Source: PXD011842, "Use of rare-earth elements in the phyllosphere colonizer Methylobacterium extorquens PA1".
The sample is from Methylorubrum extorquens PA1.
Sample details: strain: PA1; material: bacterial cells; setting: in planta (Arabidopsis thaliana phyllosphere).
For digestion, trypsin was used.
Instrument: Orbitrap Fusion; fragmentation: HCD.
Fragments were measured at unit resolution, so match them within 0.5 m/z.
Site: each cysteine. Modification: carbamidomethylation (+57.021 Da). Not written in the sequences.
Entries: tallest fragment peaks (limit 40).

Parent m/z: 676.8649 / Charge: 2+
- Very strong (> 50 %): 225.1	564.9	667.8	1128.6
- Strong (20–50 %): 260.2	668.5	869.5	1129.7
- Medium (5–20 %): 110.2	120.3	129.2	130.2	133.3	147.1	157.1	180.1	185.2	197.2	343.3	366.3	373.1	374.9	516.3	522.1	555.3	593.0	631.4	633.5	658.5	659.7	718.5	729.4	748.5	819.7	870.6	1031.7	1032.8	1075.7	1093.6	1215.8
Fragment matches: 147.1 -> y1 +K, 260.2 -> y2 +I, 522.1 -> y4 +FD, 819.7 -> y7 +LAI, 1031.7 -> y9 +PD, 1128.6 -> y10 +P, 564.9 -> y10²⁺, 1215.8 -> y11 +S, 225.1 -> b2 +HS, 1093.6 -> b10, 197.2 -> a2, 516.3 -> y9²⁺ or b5-H2O, 667.8 -> precursor-H2O²⁺, 1032.8 -> y9 isotope, 1129.7 -> y10 isotope
Top hit: HSPPDLAIFDIK (99%)
Formula: C63H97N15O18; Mass error: +1.2 ppm; Source protein: Transcriptional regulatory protein ChvI (chvI, A0A1S1P5R7); Protein positions: 43-54; Protein's organism: Methylorubrum extorquens; Measured neutral mass: 1351.715 Da